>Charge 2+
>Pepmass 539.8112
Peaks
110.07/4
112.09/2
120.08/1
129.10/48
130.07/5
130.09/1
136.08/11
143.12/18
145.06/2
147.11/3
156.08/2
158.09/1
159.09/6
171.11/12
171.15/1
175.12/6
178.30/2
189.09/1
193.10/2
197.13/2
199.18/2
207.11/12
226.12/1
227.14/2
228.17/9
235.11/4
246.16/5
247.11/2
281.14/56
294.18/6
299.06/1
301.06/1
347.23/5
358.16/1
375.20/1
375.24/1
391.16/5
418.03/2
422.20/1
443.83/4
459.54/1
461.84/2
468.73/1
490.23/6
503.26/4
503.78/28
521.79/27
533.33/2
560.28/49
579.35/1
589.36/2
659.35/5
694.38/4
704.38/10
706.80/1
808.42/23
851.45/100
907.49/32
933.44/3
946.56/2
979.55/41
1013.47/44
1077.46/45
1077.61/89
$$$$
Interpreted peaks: 120.08 is imm F, 129.10 is y1-H2O, 130.09 is y1-NH3, 147.11 is y1, 228.17 is b2, 347.23 is y3, 358.16 is int DEL, 375.24 is b3, 589.36 is y5, 704.38 is y6, 851.45 is y7, 979.55 is y8
Call: VKFDELSLK (confidence 0.99)
Modified residues: none
Calculated monoisotopic mass: 1077.6070 Da
Precursor error: +0.8 ppm
Bond coverage: 6 of 8
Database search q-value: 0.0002
Measured neutral mass: 1077.608 Da

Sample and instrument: Peptides were generated by digestion with trypsin. Acquisition was done on Orbitrap Fusion Lumos. Where isotope peaks gave a fragment's charge, it was converted to its singly charged m/z.